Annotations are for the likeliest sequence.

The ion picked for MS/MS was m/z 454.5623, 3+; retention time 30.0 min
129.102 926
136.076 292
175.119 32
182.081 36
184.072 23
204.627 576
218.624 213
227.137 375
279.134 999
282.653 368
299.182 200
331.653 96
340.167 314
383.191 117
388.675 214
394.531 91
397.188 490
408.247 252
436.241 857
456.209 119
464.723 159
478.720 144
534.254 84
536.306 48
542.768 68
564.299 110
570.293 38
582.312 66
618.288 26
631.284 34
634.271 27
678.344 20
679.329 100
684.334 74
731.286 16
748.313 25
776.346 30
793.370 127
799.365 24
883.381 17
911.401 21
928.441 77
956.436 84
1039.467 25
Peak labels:
136.076 → immonium Y
175.119 → y1
331.653 → b6-17^2
340.167 → b6^2
456.209 → b8^2
564.299 → y4-18
582.312 → y4
679.329 → b6
911.401 → b8
Leading candidate: KAGM[Oxidation]QFTMLYR
Confidence: very likely, 85%
Competing matches: n/a
PTMs: oxidation on M4
Molecular formula: C60H96N16O16S2
Calculated monoisotopic mass: 1360.6632 Da
Precursor mass error: +1.4 ppm
Bonds covered: 4 of 10
Organism: Homo sapiens
Precursor neutral mass: 1360.665 Da
Stretches of unproven order: K1-F6, L9-Y10

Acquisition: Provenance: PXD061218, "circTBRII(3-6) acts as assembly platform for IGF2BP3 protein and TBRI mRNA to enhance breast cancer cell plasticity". Species of origin: Homo sapiens. Proteolysis: trypsin. The spectra come from Orbitrap Exploris 480, and fragmentation was by HCD.